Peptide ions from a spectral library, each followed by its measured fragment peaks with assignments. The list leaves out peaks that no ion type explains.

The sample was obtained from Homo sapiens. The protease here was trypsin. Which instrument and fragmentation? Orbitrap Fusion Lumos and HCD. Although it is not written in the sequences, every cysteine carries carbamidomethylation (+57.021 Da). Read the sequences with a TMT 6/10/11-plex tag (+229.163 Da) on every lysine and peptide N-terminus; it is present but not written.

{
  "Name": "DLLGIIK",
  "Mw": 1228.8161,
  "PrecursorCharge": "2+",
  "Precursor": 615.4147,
  "mz": [230.170, 345.198, 376.277, 430.288, 458.282, 489.362, 543.371, 571.366, 602.444, 606.411, 628.389, 659.467, 713.477, 741.472, 772.551, 854.555, 885.635],
  "intensity": [85, 85, 85, 23, 62, 50, 15, 63, 18, 16, 67, 100, 18, 71, 48, 37, 43],
  "label": ["tag ion", "b_1", "y_1", "a_2", "b_2", "y_2", "a_3", "b_3", "y_3", "precursor-H2O^2+", "b_4", "y_4", "a_5", "b_5", "y_5", "b_6", "y_6"]
}
Certainty: 90%
Lower-ranked matches: DLLGLLK (confidence 5%)

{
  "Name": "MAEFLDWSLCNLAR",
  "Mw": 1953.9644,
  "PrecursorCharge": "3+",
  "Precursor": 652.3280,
  "mz": [120.081, 133.043, 159.092, 173.128, 175.119, 201.124, 229.120, 230.170, 246.156, 274.120, 275.081, 359.240, 361.211, 388.166, 432.248, 456.257, 473.283, 533.296, 561.291, 616.288, 633.314, 680.364, 708.358, 746.397, 821.439, 833.428, 936.468, 1019.508, 1134.530, 1191.570],
  "intensity": [27, 5, 95, 8, 22, 5, 6, 17, 14, 14, 9, 6, 15, 10, 17, 5, 20, 9, 86, 6, 66, 15, 82, 48, 21, 75, 100, 22, 17, 9],
  "label": ["imm F", "imm C(cam)", "imm W", "internal-SL-CO", "y_1", "internal-SL", "internal-LD", "tag ion", "y_2", "internal-WS", "internal-CN", "y_3", "b_1", "internal-LCN", "b_2", "y_4-NH3", "y_4", "a_3", "b_3", "y_5-NH3", "y_5", "a_4", "b_4", "y_6", "b_5", "y_7", "b_6", "y_8", "y_9", "b_8-H2O"]
}
Certainty: 99%

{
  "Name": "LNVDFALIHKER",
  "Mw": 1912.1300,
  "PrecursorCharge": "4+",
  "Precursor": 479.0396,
  "mz": [110.071, 120.080, 175.119, 230.170, 266.831, 315.260, 331.214, 334.140, 343.255, 391.230, 399.743, 429.302, 456.286, 457.297, 512.827, 528.371, 548.346, 556.366, 621.880, 644.388, 654.366, 670.389, 671.393, 679.393, 781.449, 798.476, 818.459, 889.498],
  "intensity": [15, 52, 13, 19, 6, 7, 5, 4, 27, 7, 41, 8, 52, 100, 67, 13, 73, 29, 59, 5, 6, 6, 75, 26, 6, 11, 14, 10],
  "label": ["imm H", "imm F", "y_1", "tag ion", "y_4^3+", "a_1", "y_3^2+", "internal-DFA", "b_1", "y_4-NH3^2+", "y_4^2+", "a_2", "y_5^2+", "b_2", "y_6^2+", "a_3", "y_7^2+", "b_3", "y_8^2+", "y_3-NH3", "b_4-NH3", "y_9-H2O^2+", "b_4", "y_9^2+", "y_4-NH3", "y_4", "b_5", "b_6"]
}
Certainty: 99%

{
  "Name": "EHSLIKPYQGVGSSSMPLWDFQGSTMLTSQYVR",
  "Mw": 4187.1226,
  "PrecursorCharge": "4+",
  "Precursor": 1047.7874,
  "mz": [120.080, 159.091, 175.119, 183.149, 211.144, 230.170, 359.213, 437.252, 512.251, 583.869, 652.341, 753.390, 777.955, 806.465, 809.473, 856.003, 866.473, 884.504, 928.028, 962.535, 971.545, 997.520, 1006.052, 1015.056, 1071.570, 1080.578, 1098.562, 1166.722, 1242.611, 1370.671],
  "intensity": [16, 47, 20, 27, 17, 17, 13, 15, 59, 68, 30, 65, 29, 27, 19, 31, 52, 14, 16, 16, 20, 51, 55, 67, 34, 100, 33, 27, 88, 28],
  "label": ["imm F", "imm W", "y_1", "internal-PL-CO", "internal-PL", "tag ion", "b_1", "y_3", "internal-PLWD", "b_6^2+", "y_5", "y_6", "b_9^2+", "b_10^2+", "b_5", "b_11^2+", "y_7", "b_12^2+", "b_13^2+", "b_14-H2O^2+", "b_14^2+", "y_8", "b_15-H2O^2+", "b_15^2+", "b_16-H2O^2+", "b_16^2+", "y_9", "b_6", "y_11", "y_12"]
}
Certainty: 99%

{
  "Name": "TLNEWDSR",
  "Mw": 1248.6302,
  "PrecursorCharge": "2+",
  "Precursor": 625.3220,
  "mz": [158.092, 159.091, 175.119, 230.170, 244.140, 245.125, 262.151, 303.223, 331.218, 360.153, 377.178, 416.308, 444.303, 530.348, 558.346, 563.259, 616.318, 659.393, 687.388, 789.315, 806.342, 845.469, 873.468, 919.426, 970.485, 971.465, 988.494],
  "intensity": [6, 7, 10, 15, 3, 7, 100, 4, 12, 2, 2, 3, 7, 2, 11, 6, 5, 9, 23, 2, 3, 3, 5, 6, 2, 3, 55],
  "label": ["y_1-NH3", "imm W", "y_1", "tag ion", "y_2-H2O", "y_2-NH3", "y_2", "a_1", "b_1", "y_3-NH3", "y_3", "a_2", "b_2", "a_3", "b_3", "y_4", "precursor-H2O^2+", "a_4", "b_4", "y_6-NH3", "y_6", "a_5", "b_5", "y_7", "b_6-H2O", "b_6-NH3", "b_6"]
}
Certainty: 99%